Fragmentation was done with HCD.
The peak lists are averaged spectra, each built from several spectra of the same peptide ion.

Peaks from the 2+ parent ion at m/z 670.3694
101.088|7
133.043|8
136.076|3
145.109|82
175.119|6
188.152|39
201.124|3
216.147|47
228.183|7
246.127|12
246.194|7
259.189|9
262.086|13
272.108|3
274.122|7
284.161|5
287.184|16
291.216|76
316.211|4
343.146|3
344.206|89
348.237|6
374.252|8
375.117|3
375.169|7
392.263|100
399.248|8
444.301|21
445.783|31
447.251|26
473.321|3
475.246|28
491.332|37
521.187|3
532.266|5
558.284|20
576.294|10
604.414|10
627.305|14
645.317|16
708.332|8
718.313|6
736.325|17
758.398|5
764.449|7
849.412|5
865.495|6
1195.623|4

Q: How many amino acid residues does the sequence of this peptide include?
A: Length: 10 residues.

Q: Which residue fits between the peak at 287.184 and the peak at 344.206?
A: The step is 57.022; glycine (G) has residue mass 57.021 and matches it.

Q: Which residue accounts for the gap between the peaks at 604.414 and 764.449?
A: The interval measures 160.035 and matches cysteine (C) with carbamidomethylation, residue mass 160.031.

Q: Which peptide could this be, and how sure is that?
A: (itraq4)-AAGMTC(cam)IVTK(itraq4)
Confidence: 99%

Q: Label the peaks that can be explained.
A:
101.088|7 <none>
133.043|8 <imm. C(cam)>
136.076|3 <none>
145.109|82 <tag ion>
175.119|6 <none>
188.152|39 <a1>
201.124|3 <internal VT>
216.147|47 <b1>
228.183|7 <none>
246.127|12 <internal C(cam)I-CO>
246.194|7 <none>
259.189|9 <a2>
262.086|13 <internal TC(cam)>
272.108|3 <none>
274.122|7 <internal C(cam)I>
284.161|5 <none>
287.184|16 <b2>
291.216|76 <y1>
316.211|4 <a3>
343.146|3 <none>
344.206|89 <b3>
348.237|6 <none>
374.252|8 <y2-H2O>
375.117|3 <none>
375.169|7 <internal TC(cam)I>
392.263|100 <y2>
399.248|8 <none>
444.301|21 <none>
445.783|31 <none>
447.251|26 <a4>
473.321|3 <y3-H2O>
475.246|28 <b4>
491.332|37 <y3>
521.187|3 <none>
532.266|5 <none>
558.284|20 <b5-H2O>
576.294|10 <b5>
604.414|10 <y4>
627.305|14 <none>
645.317|16 <none>
708.332|8 <a6>
718.313|6 <b6-H2O>
736.325|17 <b6>
758.398|5 <none>
764.449|7 <y5>
849.412|5 <b7>
865.495|6 <y6>
1195.623|4 <none>

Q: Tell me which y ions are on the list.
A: y1, y2, y3, y4, y5 and y6.

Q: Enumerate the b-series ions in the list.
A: b1, b2, b3, b4, b5, b6 and b7.